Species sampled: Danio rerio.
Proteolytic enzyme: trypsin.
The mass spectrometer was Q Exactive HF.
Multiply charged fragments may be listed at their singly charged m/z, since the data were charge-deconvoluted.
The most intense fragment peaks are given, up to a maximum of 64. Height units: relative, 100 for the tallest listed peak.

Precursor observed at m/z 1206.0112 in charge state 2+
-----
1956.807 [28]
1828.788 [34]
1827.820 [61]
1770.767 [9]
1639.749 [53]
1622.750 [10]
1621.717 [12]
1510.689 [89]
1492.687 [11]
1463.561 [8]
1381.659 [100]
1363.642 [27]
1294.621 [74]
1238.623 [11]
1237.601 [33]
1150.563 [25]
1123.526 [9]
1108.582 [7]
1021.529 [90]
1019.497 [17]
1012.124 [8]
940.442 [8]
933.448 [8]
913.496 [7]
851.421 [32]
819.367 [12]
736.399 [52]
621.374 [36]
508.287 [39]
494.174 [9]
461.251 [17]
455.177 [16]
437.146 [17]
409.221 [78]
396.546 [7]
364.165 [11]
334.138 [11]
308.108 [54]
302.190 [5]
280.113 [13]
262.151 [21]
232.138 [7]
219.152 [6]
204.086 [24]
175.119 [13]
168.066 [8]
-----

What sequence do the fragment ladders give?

Precursor record: m/z 1206.0112 | charge 2+ | neutral mass 2410.008 Da.

y series, read from the C-terminus, beginning at water plus a proton (19.018):
y1 175.119: +156.101 = R
y2 262.151: +87.032 = S
y3 409.221: +147.070 = F
y4 508.287: +99.066 = V
y5 621.374: +113.087 = L/I
y6 736.399: +115.025 = D
y7 851.421: +115.022 = D
y9 1021.529: +170.108 = a mass that would fit A + V, or G + L/I
y10 1150.563: +129.034 = E
y11 1237.601: +87.038 = S
y12 1294.621: +57.020 = G
y13 1381.659: +87.038 = S
y14 1510.689: +129.030 = E
y15 1639.749: +129.060 = E
y17 1827.820: +188.071 = a mass that would fit G + M, or S + T
MH+ - last y ion: 583.20 = a gap that this step does not resolve

We read the b series from the N-terminus, starting from a proton (1.007):
b2 308.108: +307.101 = a mass that would fit C(+57.02) + F
b3 455.177: +147.069 = F

Between the cleavages of b 455.177 and y 1827.820, by the precursor mass: 129.03 = E

So far the sequence reads [gap 307.101]FE[gap 188.071]EESGSE[gap 170.108]DDLVFSR, with masses in place of the unread parts. Leu and Ile weigh the same, so both are written L.

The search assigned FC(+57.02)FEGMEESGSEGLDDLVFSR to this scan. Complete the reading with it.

307.101: FC(+57.02), 307.099 by calculation
188.071: GM, 188.062 by calculation
170.108: GL, 170.106 by calculation
Total: 2410.009 Da calculated, 2410.008 Da from the precursor.

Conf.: 99%
Peak annotations: {"y1": 175.119, "y2": 262.151, "a2": 280.113, "b2": 308.108, "int FEG": 334.138, "y3": 409.221, "int C(+57.02)FE": 437.146, "b3": 455.177, "int C(+57.02)FEG": 494.174, "y4": 508.287, "y5": 621.374, "y6": 736.399, "y7": 851.421, "y9": 1021.529, "y10": 1150.563, "y11": 1237.601, "y12": 1294.621, "y13-H2O": 1363.642, "y13": 1381.659, "y14-H2O": 1492.687, "y14": 1510.689, "y15-H2O": 1621.717, "y15-NH3": 1622.750, "y15": 1639.749, "y16": 1770.767, "y17": 1827.820}